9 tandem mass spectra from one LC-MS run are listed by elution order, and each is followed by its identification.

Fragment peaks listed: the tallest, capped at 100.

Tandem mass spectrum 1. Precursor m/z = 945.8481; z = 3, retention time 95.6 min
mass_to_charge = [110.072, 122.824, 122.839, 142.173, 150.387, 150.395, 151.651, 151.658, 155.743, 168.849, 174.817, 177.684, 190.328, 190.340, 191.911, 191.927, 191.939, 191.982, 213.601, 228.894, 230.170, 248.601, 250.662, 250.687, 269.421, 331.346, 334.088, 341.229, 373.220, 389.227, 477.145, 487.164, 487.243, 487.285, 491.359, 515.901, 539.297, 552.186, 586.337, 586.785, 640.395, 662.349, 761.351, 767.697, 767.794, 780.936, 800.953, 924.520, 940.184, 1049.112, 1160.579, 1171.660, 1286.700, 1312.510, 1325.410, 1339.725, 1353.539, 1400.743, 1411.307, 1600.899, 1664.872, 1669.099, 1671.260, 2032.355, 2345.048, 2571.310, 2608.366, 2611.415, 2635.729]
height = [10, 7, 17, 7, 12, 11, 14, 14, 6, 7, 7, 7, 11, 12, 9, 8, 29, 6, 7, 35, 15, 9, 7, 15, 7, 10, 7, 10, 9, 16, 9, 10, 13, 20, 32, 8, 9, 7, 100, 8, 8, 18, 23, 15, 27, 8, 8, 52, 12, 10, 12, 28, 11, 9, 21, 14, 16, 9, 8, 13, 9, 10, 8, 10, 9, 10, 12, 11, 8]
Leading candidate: (tmt)-EAPIHVSNVM(ox)LLDPETNK(tmt)PTR (0.90)
Chemical formula: C118[13C]8H209N31[15N]2O38S
Intensity explained: 32%
Protein: Large ribosomal subunit protein uL24 (rplX, J7M422)
Taxon: Lacticaseibacillus rhamnosus
Order not fixed by the main ion series: E1-I4, V6-N8, V9-M10, P14-K18, P19-R21
Ions assigned: y3 at 373.220 | y8 at 1171.660 | y8²⁺ at 586.337 | y9 at 1286.700 | b4 at 640.395 | b5²⁺ at 389.227 | b8²⁺ at 539.297 | b10²⁺ at 662.349 | b13 at 1664.872 | b13-CH4SO at 1600.899 | parent-CH4SO³⁺ at 924.520 | parent-NH3³⁺ at 940.184 | H immonium at 110.072 | tag ion at 230.170

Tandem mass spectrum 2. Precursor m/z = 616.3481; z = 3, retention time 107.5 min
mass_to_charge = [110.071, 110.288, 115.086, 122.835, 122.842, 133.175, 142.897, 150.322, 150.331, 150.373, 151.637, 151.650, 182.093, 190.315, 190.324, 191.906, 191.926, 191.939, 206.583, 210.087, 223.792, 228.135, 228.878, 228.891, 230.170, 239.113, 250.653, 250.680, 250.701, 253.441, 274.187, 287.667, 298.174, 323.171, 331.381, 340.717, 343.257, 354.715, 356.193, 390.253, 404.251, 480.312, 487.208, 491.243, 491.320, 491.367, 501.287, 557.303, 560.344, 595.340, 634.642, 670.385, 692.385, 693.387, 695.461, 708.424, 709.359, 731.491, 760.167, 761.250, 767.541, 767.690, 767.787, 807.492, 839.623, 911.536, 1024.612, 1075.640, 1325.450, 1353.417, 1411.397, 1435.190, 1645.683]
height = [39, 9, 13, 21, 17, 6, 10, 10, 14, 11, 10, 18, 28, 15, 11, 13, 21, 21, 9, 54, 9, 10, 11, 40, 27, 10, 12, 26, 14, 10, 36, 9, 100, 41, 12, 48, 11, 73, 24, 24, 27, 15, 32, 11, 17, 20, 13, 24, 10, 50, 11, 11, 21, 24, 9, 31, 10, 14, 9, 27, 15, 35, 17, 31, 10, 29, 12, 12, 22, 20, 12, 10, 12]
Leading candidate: (tmt)-LHDLVVQQDITHLS (0.90)
Chemical formula: C79[13C]4H136N21[15N]O25
Intensity explained: 28%
Order not fixed by the main ion series: V6-T11, H12-S14
Ions assigned: y3 at 356.193 | b1 at 343.257 | b2 at 480.312 | b3 at 595.340 | b3²⁺ at 298.174 | b4 at 708.424 | b4²⁺ at 354.715 | b5 at 807.492 | b5²⁺ at 404.251 | H immonium at 110.071 | tag ion at 230.170

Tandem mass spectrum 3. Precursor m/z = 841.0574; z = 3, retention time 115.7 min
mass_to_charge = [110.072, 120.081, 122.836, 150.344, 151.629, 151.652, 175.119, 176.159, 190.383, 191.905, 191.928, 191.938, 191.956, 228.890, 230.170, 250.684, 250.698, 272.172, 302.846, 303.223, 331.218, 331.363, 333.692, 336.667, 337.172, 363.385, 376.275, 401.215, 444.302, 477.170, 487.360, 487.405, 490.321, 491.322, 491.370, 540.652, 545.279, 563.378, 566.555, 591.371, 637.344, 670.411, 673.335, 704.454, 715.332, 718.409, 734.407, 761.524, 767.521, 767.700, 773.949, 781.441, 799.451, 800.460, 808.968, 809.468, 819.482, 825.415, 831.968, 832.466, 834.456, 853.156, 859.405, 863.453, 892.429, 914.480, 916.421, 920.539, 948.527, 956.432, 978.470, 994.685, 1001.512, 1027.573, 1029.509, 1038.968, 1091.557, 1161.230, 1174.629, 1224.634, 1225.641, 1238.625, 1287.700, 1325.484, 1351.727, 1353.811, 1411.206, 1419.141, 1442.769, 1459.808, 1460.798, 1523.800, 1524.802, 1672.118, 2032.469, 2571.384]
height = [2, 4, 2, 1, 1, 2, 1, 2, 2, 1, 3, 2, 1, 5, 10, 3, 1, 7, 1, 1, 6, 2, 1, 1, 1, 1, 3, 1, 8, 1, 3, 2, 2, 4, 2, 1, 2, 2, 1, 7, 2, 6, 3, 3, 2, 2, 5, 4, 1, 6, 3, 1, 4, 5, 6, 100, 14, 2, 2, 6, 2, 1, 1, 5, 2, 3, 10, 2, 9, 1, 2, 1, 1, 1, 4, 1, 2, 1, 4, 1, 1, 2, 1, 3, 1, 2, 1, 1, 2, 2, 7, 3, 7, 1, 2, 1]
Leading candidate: (tmt)-DAEQADGIFEM(ox)LM(ox)GDHVEPR (0.90)
Chemical formula: C103[13C]4H166N27[15N]O38S2
Intensity explained: 14%
Protein: DNA gyrase subunit B (gyrB, A0AAP8J1P1)
Taxon: Lacticaseibacillus rhamnosus
Order not fixed by the main ion series: D1-E3, A5-D6, F9-L12, M13-D15, H16-V17
Ions assigned: y1 at 175.119 | y2 at 272.172 | y3 at 401.215 | y5 at 637.344 | y8 at 956.432 | b3 at 545.279 | b4 at 673.335 | b6 at 859.405 | b7 at 916.421 | b8 at 1029.509 | y8-CH4SO at 892.429 | a8 at 1001.512 | H immonium at 110.072 | F immonium at 120.081 | tag ion at 230.170
Probably co-isolated: (tmt)-TLFLDEPM(ox)NK(tmt) [z=2] - y1 at 376.275 | b2 at 444.302 | y2 at 490.321 | b3 at 591.371 | b4 at 704.454 | y4 at 734.407 | b5 at 819.482 | y5 at 863.453 | b6 at 948.527 | y7 at 1091.557 | y8 at 1238.625

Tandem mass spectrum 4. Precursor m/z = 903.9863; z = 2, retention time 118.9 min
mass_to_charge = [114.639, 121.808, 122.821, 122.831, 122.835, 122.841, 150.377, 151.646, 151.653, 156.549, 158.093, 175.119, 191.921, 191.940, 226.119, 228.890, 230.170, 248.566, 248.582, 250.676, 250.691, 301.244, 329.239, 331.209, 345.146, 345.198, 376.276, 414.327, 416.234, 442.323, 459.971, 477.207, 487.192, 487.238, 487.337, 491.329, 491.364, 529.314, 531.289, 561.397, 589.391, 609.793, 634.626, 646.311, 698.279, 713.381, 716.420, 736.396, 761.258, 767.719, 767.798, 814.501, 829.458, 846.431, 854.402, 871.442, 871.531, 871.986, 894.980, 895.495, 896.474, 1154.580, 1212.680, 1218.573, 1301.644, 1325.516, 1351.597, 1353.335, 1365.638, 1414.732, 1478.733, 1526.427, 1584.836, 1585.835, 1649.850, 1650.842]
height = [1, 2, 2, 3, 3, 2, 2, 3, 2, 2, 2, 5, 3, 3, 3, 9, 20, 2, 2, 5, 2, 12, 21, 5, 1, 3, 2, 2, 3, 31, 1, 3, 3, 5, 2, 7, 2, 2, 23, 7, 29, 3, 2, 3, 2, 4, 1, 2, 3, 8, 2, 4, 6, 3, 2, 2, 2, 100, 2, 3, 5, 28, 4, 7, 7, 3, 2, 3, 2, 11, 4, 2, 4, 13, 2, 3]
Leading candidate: (tmt)-VLFPQM(ox)SIDAEVGR (0.99)
Chemical formula: C77[13C]4H132N19[15N]O24S
Intensity explained: 68%
Order not fixed by the main ion series: P4-Q5, S7-I8, A10-E11, V12-G13
Ions assigned: y1 at 175.119 | y3 at 331.209 | y5 at 531.289 | y6 at 646.311 | y8 at 846.431 | y11 at 1218.573 | y11²⁺ at 609.793 | y12 at 1365.638 | y13 at 1478.733 | b1 at 329.239 | b2 at 442.323 | b3 at 589.391 | b5 at 814.501 | y1-NH3 at 158.093 | y11-CH4SO at 1154.580 | y12-CH4SO at 1301.644 | y13-CH4SO at 1414.732 | b9-CH4SO at 1212.680 | a1 at 301.244 | a2 at 414.327 | a3 at 561.397 | parent-CH4SO²⁺ at 871.986 | parent-H2O²⁺ at 894.980 | tag ion at 230.170

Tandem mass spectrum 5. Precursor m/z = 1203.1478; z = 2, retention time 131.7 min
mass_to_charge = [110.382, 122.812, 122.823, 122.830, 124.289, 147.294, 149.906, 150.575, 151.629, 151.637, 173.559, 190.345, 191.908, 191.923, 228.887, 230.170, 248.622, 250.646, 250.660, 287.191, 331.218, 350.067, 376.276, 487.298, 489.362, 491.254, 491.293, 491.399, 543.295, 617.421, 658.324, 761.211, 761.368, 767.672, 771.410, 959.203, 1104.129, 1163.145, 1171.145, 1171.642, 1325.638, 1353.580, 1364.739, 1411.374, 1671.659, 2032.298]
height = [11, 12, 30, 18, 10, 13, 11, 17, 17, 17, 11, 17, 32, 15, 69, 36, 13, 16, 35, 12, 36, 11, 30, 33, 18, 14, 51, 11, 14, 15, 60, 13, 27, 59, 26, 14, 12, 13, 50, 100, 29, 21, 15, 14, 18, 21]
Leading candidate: (tmt)-TPDDLPEFNQAM(ox)LAQLK(tmt) (0.90)
Chemical formula: C101[13C]8H175N23[15N]2O33S
Intensity explained: 34%
Order not fixed by the main ion series: P2-D3, P6-A14
Ions assigned: y1 at 376.276 | y2 at 489.362 | y3 at 617.421 | b1 at 331.218 | b3 at 543.295 | b4 at 658.324 | b5 at 771.410 | parent-CH4SO²⁺ at 1171.145 | tag ion at 230.170 | parent-CH4SO²⁺ 13C at 1171.642

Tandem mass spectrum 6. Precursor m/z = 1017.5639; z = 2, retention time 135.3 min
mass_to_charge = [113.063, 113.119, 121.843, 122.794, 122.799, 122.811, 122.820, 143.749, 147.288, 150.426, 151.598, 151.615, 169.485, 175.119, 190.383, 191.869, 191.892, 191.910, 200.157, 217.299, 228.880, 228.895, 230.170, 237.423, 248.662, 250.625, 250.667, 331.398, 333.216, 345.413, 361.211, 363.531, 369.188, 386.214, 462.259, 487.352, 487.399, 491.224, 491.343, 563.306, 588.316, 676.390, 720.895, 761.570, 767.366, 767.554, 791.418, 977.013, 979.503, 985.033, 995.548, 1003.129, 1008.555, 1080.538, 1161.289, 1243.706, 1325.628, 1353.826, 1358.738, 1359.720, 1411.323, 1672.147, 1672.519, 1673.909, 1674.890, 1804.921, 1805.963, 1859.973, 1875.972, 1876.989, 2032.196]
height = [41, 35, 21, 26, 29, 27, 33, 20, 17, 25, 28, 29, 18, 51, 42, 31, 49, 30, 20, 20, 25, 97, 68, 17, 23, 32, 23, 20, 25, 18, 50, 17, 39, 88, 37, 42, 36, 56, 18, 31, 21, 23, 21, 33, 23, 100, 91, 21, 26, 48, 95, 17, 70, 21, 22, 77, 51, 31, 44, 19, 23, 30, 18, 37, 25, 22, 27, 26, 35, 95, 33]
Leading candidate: (tmt)-MTTLDTSTIQTLIPNR (0.99)
Chemical formula: C84[13C]4H153N22[15N]O29S
Intensity explained: 30%
Order not fixed by the main ion series: T6-S7, I9-I13, P14-N15
Ions assigned: y1 at 175.119 | y3 at 386.214 | y11 at 1243.706 | y12 at 1358.738 | y15 at 1673.909 | b1 at 361.211 | b2 at 462.259 | b3 at 563.306 | b4 at 676.390 | b5 at 791.418 | b7 at 979.503 | b8 at 1080.538 | y3-NH3 at 369.188 | a1 at 333.216 | parent-H2O²⁺ at 1008.555 | tag ion at 230.170

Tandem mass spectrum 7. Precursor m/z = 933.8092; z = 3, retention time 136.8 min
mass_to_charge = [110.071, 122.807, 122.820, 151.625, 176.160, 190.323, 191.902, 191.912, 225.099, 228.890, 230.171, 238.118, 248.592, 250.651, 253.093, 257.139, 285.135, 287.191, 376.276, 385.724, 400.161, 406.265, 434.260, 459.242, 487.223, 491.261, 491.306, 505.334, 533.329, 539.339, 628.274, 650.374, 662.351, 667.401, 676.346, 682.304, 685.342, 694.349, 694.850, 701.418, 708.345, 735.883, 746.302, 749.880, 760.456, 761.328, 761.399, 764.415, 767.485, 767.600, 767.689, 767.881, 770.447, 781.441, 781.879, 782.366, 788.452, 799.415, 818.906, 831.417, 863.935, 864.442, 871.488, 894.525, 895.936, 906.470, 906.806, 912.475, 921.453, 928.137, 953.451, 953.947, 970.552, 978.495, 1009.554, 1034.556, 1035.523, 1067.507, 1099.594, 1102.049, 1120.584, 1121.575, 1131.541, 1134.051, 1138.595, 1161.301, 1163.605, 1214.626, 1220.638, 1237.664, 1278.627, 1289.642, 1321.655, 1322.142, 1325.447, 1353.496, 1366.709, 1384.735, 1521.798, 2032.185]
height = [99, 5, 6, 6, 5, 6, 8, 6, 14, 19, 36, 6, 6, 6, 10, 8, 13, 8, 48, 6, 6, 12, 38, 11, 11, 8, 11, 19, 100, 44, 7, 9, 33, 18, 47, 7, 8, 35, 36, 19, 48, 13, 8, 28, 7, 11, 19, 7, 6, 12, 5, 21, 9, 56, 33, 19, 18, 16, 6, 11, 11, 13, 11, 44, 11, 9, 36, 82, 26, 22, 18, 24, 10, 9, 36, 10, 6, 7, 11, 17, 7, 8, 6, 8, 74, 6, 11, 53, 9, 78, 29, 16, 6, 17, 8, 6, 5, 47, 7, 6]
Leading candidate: (tmt)-GFVPASM(ox)VEDHFVEDLNQYK(tmt) (0.99)
Chemical formula: C121[13C]8H193N27[15N]2O38S
Intensity explained: 68%
Order not fixed by the main ion series: P4-A5, M7-V8
Ions assigned: y1 at 376.276 | y2 at 539.339 | y3 at 667.401 | y4 at 781.441 | y5 at 894.525 | y6 at 1009.554 | y7 at 1138.595 | y8 at 1237.664 | y9 at 1384.735 | y10 at 1521.798 | y10²⁺ at 761.399 | y11²⁺ at 818.906 | y17²⁺ at 1134.051 | b1 at 287.191 | b2 at 434.260 | b3 at 533.329 | b5 at 701.418 | b6 at 788.452 | b8 at 1034.556 | b9 at 1163.605 | b10 at 1278.627 | b11²⁺ at 708.345 | b12²⁺ at 781.879 | b13²⁺ at 831.417 | b14²⁺ at 895.936 | b15²⁺ at 953.451 | y3-NH3 at 650.374 | y4-NH3 at 764.415 | y7-H2O at 1120.584 | y7-NH3 at 1121.575 | y8-NH3 at 1220.638 | y17-CH4SO²⁺ at 1102.049 | b6-H2O at 770.447 | b7-CH4SO at 871.488 | b8-CH4SO at 970.552 | b9-CH4SO at 1099.594 | b10-CH4SO at 1214.626 | a2 at 406.265 | a3 at 505.334 | a6 at 760.456 | parent-CH4SO³⁺ at 912.475 | parent-NH3³⁺ at 928.137 | int DH-CO at 225.099 | int DH at 253.093 | int HF-CO at 257.139 | int HF at 285.135 | int DHF at 400.161 | H immonium at 110.071 | tag ion at 230.171 | b15²⁺ 13C at 953.947

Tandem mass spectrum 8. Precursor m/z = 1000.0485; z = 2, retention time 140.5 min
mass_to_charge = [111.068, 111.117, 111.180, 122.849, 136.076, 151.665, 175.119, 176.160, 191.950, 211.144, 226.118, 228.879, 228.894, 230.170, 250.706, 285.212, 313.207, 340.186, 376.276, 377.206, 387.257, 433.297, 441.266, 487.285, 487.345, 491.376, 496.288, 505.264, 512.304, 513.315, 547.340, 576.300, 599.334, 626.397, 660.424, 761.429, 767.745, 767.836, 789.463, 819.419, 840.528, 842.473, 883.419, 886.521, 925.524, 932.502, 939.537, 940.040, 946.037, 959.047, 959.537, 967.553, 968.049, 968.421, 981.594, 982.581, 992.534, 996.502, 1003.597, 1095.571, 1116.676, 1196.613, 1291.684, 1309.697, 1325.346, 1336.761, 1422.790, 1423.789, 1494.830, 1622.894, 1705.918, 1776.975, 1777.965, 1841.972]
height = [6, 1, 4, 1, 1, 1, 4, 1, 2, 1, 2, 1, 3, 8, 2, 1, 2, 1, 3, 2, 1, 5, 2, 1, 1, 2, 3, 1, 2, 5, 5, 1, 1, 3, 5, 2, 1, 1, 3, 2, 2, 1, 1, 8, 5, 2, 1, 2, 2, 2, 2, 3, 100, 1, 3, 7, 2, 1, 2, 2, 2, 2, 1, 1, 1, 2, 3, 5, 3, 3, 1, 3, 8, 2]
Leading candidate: (tmt)-M(ox)QASGYLYTILPQLR (0.90)
Chemical formula: C88[13C]4H148N21[15N]O25S
Intensity explained: 59%
Order not fixed by the main ion series: G5-Y6, T9-I10, P12-L14
Ions assigned: y1 at 175.119 | y4 at 513.315 | y5 at 626.397 | y7 at 840.528 | y8 at 1003.597 | y9 at 1116.676 | y11 at 1336.761 | y12 at 1423.789 | y13 at 1494.830 | y14 at 1622.894 | b1 at 377.206 | b2 at 505.264 | b3 at 576.300 | b6 at 883.419 | b7 at 996.502 | y4-NH3 at 496.288 | b2-CH4SO at 441.266 | b3-CH4SO at 512.304 | b4-CH4SO at 599.334 | b6-CH4SO at 819.419 | b7-CH4SO at 932.502 | b8-CH4SO at 1095.571 | b9-CH4SO at 1196.613 | b10-CH4SO at 1309.697 | b11-CH4SO at 1422.790 | parent-CH4SO²⁺ at 968.049 | Y immonium at 136.076 | tag ion at 230.170

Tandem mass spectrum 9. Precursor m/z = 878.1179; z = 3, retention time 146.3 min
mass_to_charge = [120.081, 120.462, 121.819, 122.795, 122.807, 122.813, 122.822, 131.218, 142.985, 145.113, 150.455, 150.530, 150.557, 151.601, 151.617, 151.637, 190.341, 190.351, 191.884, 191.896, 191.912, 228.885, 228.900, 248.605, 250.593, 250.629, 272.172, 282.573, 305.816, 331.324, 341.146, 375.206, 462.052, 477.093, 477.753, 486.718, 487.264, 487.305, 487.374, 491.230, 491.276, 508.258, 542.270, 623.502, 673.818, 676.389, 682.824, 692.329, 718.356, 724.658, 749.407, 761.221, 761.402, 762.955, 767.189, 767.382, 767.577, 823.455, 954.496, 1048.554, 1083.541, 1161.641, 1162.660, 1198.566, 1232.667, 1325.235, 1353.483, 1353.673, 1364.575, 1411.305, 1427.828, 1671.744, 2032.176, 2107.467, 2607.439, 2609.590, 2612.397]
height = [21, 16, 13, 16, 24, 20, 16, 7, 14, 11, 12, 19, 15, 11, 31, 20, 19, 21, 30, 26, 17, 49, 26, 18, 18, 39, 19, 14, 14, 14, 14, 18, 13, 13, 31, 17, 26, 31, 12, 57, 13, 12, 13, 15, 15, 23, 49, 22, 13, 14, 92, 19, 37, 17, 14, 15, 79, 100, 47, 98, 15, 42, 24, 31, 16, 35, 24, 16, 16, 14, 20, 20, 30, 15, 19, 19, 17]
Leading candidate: (tmt)-FIDAFMEDTTALGIEPATAHPR (0.90)
Chemical formula: C115[13C]4H183N28[15N]O36S
Intensity explained: 29%
Protein: Cysteine--tRNA ligase (cysS, A0AAP8IZH0)
Taxon: Lacticaseibacillus rhamnosus
Order not fixed by the main ion series: F1-A4, G13-E15, P16-H20, P21-R22
Ions assigned: y2 at 272.172 | y7 at 749.407 | y7²⁺ at 375.206 | y10 at 1048.554 | y11 at 1161.641 | y12 at 1232.667 | b4 at 676.389 | b5 at 823.455 | b6 at 954.496 | b7 at 1083.541 | b8 at 1198.566 | y9-H2O²⁺ at 487.264 | F immonium at 120.081

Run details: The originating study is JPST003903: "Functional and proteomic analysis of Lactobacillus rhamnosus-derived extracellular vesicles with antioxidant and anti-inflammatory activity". This sample is of Lacticaseibacillus rhamnosus origin. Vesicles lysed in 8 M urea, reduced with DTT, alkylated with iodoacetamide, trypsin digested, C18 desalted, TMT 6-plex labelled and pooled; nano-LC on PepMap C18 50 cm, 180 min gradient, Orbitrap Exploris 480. Recorded for this sample: strain: BS-Pro-8 (KCTC 15876BP); material: bacterial vesicles (extracellular vesicles and cell-derived vesicles, pooled); method: TMT 6-plex, nano-LC C18, Orbitrap Exploris 480; tmt channels: extracellular vesicles and cell-derived vesicles. Proteins were proteolysed with trypsin. The technique used to fragment the peptides was HCD.